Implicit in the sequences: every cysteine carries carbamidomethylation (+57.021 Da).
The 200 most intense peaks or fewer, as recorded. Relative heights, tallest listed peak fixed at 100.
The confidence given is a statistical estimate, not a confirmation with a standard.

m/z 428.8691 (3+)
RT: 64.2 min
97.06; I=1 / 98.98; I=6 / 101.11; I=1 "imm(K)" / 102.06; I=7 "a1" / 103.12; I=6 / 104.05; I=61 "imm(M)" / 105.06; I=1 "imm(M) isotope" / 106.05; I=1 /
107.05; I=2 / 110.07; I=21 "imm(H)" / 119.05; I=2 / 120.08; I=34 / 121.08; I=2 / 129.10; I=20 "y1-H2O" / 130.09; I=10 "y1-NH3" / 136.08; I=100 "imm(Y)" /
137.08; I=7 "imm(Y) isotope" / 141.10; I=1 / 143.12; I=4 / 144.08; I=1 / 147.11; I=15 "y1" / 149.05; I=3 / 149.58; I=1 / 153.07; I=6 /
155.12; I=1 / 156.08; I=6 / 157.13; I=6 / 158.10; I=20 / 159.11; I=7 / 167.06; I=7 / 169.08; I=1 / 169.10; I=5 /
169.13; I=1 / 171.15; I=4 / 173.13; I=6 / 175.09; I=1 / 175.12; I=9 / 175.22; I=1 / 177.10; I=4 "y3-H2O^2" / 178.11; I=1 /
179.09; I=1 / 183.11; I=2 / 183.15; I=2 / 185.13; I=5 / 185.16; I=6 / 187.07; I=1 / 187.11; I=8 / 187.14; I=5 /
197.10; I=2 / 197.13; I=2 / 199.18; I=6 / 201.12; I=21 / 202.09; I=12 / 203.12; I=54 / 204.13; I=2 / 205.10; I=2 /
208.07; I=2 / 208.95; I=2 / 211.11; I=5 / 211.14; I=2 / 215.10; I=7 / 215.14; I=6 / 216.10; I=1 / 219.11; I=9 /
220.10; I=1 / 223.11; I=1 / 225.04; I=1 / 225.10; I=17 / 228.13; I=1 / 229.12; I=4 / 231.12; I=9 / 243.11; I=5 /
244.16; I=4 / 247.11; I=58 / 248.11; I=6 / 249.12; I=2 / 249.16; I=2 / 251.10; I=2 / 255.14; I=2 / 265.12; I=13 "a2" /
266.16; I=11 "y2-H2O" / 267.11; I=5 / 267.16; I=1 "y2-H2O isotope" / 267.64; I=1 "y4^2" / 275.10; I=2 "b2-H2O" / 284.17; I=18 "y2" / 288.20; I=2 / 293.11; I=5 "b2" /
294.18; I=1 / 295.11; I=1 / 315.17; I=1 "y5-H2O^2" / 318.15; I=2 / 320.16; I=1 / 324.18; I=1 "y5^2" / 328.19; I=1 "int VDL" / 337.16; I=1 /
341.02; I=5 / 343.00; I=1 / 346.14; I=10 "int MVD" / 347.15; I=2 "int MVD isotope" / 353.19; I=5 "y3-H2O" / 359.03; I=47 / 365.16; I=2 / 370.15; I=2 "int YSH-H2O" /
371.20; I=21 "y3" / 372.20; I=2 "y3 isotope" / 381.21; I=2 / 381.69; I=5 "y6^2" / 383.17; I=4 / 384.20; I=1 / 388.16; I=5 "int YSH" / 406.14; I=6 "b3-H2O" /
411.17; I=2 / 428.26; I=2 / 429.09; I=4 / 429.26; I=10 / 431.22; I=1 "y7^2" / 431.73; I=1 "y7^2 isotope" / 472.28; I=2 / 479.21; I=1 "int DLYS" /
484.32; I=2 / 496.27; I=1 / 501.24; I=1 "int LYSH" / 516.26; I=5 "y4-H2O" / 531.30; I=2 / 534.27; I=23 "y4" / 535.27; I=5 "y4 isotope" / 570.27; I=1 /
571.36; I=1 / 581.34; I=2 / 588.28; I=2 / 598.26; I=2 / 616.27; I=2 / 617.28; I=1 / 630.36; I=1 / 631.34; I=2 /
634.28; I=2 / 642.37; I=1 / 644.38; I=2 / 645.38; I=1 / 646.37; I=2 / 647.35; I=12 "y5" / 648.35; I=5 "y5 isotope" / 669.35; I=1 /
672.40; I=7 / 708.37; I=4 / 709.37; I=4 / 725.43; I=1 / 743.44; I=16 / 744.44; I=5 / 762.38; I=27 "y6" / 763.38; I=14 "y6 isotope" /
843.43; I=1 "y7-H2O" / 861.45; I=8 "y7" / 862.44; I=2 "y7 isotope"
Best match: EYMVDLYSHK
Confidence: firm
Elemental formula: C58H85N13O18S | Calculated mass: 1283.5856 Da | Error: -0.1 ppm | Cleavages seen: 8 of 9 | Order not fixed by the main ion series: E1-Y2

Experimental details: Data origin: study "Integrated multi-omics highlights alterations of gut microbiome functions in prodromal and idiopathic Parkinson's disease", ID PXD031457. Protease: trypsin. Instrument: Q Exactive HF.